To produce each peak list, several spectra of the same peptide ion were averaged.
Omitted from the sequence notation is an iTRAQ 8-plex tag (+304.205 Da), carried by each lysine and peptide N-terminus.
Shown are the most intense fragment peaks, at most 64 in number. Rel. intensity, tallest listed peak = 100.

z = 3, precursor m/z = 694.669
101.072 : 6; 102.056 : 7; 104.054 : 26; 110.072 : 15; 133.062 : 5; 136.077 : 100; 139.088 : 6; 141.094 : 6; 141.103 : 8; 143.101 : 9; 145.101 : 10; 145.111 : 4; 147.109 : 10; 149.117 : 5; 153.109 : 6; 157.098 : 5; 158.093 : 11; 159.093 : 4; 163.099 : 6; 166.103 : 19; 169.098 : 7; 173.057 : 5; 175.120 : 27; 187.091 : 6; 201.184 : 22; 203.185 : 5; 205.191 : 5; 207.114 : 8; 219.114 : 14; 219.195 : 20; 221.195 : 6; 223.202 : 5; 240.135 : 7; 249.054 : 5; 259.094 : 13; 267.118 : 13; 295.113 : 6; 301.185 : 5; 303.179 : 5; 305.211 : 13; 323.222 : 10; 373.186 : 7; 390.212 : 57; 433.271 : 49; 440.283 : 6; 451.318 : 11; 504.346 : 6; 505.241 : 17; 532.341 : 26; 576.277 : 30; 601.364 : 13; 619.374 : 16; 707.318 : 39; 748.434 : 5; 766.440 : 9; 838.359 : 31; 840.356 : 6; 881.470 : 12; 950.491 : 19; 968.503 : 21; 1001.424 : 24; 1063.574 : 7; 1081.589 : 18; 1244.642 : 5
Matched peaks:
- immonium Y, 136.08
- y4, 390.21
- b1, 433.27
- y7, 707.32
- y8, 838.36
- y6, 576.28
- y1, 175.12
- immonium M, 104.05
- b2, 532.34
- y9, 1001.42
- b6, 968.50
- b6-H2O, 950.49
- b7, 1081.59
- y5, 505.24
- b3, 619.37
- whole tag, 305.21
- internal YM-CO, 267.12
- b3-H2O, 601.36
- b5, 881.47
- y1-NH3, 158.09
- b4, 766.44
- b7-H2O, 1063.57
- y4-NH3, 373.19
- immonium Q, 101.07
- a2, 504.35
- internal YM, 295.11
- b8, 1244.64
- b4-H2O, 748.43
- y3, 303.18
Suggested sequence: QVSFN(+0.98)SIYMMADSGAR
Assignment confidence: high, 99%
Molecular formula: C82[13C]7H140N23[15N]O29S2; Explained intensity: 68%; Cleavages seen: 14 of 15; From protein: DNA-directed RNA polymerase subunit beta' (rpoC, P0A8T7); Location: 716-731; Taxon: Escherichia coli

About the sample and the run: The sample under study is from Escherichia coli. Peptide fragmentation: HCD.